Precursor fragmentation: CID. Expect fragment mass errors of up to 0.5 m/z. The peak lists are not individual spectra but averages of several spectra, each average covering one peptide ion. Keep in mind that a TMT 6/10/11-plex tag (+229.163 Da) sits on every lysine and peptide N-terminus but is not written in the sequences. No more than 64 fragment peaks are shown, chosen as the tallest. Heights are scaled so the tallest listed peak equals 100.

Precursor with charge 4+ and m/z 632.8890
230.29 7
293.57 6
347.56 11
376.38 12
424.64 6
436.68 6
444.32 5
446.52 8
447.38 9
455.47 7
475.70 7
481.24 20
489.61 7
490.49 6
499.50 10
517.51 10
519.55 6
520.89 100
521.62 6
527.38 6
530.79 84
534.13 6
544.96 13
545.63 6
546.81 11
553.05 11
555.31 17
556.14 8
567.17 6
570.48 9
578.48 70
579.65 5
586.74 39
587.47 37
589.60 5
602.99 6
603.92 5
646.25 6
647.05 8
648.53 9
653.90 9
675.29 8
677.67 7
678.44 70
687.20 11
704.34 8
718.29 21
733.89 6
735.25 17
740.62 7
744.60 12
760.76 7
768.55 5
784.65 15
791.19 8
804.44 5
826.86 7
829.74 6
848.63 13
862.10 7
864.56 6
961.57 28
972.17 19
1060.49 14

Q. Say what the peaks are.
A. 376.38 (y(1) +K), 489.61 (y(2) +I), 586.74 (y(3) +P), 520.89 (y(5) 2+ +PK), 735.25 (y(9) 2+), 444.32 (b(2) +IT), 848.63 (b(6)), 961.57 (b(7) +I), 1060.49 (b(8) +V), 530.79 (b(8) 2+), 587.47 (b(9) 2+ +L), 972.17 (b(14) 2+), 555.31 (b(3)-H2O or y(11)-H2O 3+), 578.48 (b(9)-H2O 2+ or y(6) 2+), 678.44 (y(8) 2+ or b(11)-H2O 2+), 784.65 (y(10) 2+ or b(13)-H2O 2+)

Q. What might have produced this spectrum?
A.
- ITEM[Oxidation]AGIVLSLDPKPIK, probability 99%

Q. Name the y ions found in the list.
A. y1, y2, y3, y5 and y9.

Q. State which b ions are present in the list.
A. b2, b6, b7, b8, b9 and b14.

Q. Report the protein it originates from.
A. Glutamine synthetase root isozyme 1 (GLN6, P38559), residues 224 to 240; the same sequence is also encoded elsewhere (other genes: 1).

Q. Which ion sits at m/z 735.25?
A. Peak at m/z 735.25, assigned y(9) 2+: the last 9 residues (LSLDPKPIK), charge 2+.